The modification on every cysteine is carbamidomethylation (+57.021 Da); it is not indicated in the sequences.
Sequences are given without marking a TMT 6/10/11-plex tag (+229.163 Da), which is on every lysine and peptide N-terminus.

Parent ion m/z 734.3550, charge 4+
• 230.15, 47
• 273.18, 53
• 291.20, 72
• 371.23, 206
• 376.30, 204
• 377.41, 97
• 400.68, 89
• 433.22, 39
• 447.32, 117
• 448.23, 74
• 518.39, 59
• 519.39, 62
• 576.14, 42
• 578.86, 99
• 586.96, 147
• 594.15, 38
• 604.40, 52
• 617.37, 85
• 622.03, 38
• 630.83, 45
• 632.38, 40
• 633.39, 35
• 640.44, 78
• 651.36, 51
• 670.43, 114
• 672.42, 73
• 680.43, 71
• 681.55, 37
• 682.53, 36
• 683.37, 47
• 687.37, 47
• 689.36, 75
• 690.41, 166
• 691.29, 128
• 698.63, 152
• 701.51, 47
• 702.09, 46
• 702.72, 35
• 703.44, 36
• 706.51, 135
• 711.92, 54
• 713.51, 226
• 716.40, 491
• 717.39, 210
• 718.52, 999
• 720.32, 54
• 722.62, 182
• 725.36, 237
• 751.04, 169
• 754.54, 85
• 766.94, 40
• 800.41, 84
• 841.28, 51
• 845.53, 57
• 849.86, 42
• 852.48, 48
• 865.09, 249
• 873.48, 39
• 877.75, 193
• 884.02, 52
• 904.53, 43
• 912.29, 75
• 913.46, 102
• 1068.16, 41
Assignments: 400.68 b5++, 586.96 b8++, 617.37 y6+, 751.04 b11++ or y20+++, 754.54 y7+, 800.41 b5+ or b12++, 865.09 b13++, 1068.16 y19++
Likeliest peptide: SVRLDAWDEAQVEFM[Oxidation]ASHGNEAAR, probable
PTMs: oxidation on M15
Elemental formula: C122[13C]4H193N36[15N]O42S
Precursor error: -0.7 ppm
Intensity explained: 14%
Bonds covered: 5 of 23
Protein: ArfGAP with dual PH domains 1 (Adap1, E9PY16)
Precursor neutral mass: 2933.391 Da
Residues whose order the peaks leave open: S1-D5, A6-D8, E9-E13, F14-S17, G19-R24

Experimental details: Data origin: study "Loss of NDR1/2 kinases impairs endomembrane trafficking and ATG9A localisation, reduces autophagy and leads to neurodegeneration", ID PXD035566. The sample derives from Mus musculus. Protease: trypsin. Acquisition details: instrument Orbitrap Eclipse, fragmentation CID. Fragment masses are of low resolution, good to about 0.5 m/z.